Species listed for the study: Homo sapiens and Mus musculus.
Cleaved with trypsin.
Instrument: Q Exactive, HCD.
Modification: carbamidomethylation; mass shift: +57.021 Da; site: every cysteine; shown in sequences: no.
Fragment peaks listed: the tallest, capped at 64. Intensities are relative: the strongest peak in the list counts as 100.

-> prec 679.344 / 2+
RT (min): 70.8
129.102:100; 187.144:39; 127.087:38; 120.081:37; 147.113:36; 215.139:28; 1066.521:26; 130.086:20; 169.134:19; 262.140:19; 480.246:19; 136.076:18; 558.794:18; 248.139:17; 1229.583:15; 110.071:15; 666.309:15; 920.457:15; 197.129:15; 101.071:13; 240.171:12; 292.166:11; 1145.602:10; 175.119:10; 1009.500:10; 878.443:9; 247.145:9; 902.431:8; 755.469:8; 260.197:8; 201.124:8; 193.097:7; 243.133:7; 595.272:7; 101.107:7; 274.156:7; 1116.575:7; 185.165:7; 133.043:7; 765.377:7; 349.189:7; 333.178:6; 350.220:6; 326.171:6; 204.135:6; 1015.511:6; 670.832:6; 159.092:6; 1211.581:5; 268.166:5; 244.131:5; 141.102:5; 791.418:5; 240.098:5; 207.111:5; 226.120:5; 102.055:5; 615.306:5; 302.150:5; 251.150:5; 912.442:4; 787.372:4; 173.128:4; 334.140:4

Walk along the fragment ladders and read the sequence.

Charge 2+ and m/z 679.344 put the neutral mass of the precursor at 1356.673 Da.

The y ions, taken from the C-terminus, build up from water plus a proton (19.018):
y1 147.113: +128.095 = K
y2 262.140: +115.027 = D
y3 333.178: +71.038 = A
y4 480.246: +147.068 = F
y5 595.272: +115.026 = D
y6 666.309: +71.037 = A
y7 765.377: +99.068 = V
y8 912.442: +147.065 = F
y9 1009.500: +97.058 = P
y10 1066.521: +57.021 = G
y11 1229.583: +163.062 = Y
Last y ion to MH+: 128.10 = K

b ions: N-terminus first, starting mass one proton (1.007):
b2 292.166: +291.159 = tentatively K + Y, order unknown
b3 349.189: +57.023 = G
b ion 878.443: +529.254 = a gap of unknown composition
b ion 1211.581: +333.138 = tentatively F + W, order unknown
Last b -> MH+ - H2O (whole peptide): 128.09 = K

Sequence matched: KYGPFVADFADK (theoretical mass 1356.671 Da).

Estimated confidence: 99%
Peak labels: 147.113 (y1 +K), 262.140 (y2 +D), 333.178 (y3 +A), 480.246 (y4 +F), 595.272 (y5 +D), 666.309 (y6 +A), 765.377 (y7 +V), 912.442 (y8 +F), 1009.500 (y9 +P), 1066.521 (y10 +G), 1229.583 (y11 +Y), 292.166 (b2 +KY), 349.189 (b3 +G), 878.443 (b8), 1211.581 (b11 +FAD), 129.102 (y1-H2O), 130.086 (y1-NH3), 244.131 (y2-H2O), 274.156 (b2-H2O), 101.107 (a1), 670.832 (precursor-NH3^2+), 302.150 (int. GPF), 334.140 (int. ADF), 120.081 (imm. F), 136.076 (imm. Y)